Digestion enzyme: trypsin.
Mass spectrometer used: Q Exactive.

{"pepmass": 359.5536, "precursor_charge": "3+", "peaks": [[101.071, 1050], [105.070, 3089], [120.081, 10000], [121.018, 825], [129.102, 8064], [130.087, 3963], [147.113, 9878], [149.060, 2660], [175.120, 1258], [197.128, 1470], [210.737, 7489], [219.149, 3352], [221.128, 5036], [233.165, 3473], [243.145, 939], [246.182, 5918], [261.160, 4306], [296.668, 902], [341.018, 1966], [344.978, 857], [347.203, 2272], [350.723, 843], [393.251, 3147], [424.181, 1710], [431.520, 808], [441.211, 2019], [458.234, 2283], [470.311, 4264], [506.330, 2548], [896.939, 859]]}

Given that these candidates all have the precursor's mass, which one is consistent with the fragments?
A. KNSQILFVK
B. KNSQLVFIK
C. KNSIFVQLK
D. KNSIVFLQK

KNSQILFVK, listed as A. Matches among the b and y ions: 7 for A, 4 for B, 2 for C and 2 for D.

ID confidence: secure
Peak labels:
101.07 imm Q
120.08 imm F
129.10 y1-H2O
130.09 y1-NH3
147.11 y1
197.13 y3++
233.17 int LF-CO
243.15 b2
246.18 y2
261.16 int LF
393.25 y3
441.21 b4-NH3
458.23 b4
506.33 y4